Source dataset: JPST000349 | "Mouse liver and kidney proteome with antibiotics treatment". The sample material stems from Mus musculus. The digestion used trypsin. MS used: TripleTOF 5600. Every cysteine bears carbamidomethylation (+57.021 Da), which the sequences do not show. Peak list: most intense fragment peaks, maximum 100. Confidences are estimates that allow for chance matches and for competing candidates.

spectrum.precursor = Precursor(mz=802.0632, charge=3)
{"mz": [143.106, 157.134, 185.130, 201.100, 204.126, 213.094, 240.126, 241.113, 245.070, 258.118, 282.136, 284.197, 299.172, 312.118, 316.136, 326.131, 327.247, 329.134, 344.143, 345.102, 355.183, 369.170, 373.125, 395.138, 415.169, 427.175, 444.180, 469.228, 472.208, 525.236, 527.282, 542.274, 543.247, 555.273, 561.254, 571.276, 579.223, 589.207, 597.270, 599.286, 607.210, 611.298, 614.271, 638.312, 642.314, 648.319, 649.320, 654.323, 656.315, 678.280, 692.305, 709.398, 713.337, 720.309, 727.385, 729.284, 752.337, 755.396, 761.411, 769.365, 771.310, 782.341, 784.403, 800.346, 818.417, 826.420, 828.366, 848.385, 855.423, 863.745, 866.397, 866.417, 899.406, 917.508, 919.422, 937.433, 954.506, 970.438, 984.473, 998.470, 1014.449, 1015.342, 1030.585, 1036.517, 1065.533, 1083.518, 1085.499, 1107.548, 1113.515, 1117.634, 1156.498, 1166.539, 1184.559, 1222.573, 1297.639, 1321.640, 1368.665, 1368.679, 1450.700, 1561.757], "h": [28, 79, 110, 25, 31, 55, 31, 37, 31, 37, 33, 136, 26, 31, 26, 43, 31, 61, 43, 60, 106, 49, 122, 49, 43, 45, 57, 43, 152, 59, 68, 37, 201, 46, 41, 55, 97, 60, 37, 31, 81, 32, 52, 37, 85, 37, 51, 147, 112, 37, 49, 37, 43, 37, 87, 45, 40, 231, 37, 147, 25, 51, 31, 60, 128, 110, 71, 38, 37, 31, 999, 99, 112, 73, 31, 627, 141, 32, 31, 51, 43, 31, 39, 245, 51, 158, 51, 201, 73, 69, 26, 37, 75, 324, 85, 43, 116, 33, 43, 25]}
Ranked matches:
1. AIVAGDEVAQEVDAVAPDCSFLK, probability 0.99
Modified residues: only the fixed ones
Mass error: +2.1 ppm
Taxon: Mus musculus
Stretches of unproven order: A1-I2, A4-D6, C19-K23
Assigned peaks: 157.134 is a2, 185.130 is b2, 284.197 is b3, 299.172 is int. VAQ, 344.143 is int. DEV, 395.138 is int. CSF, 469.228 is y8++, 527.282 is b6, 638.312 is b7-H2O, 654.323 is y5, 656.315 is b7, 752.337 is y6-NH3, 755.396 is b8, 769.365 is y6, 826.420 is b9, 848.385 is y7-H2O, 866.417 is y7, 919.422 is y8-H2O, 937.433 is y8, 954.506 is b10, 1036.517 is y9, 1065.533 is b11-H2O, 1083.518 is b11, 1107.548 is y10, 1222.573 is y11, 1297.639 is b13, 1321.640 is y12, 1368.665 is b14, 1450.700 is y13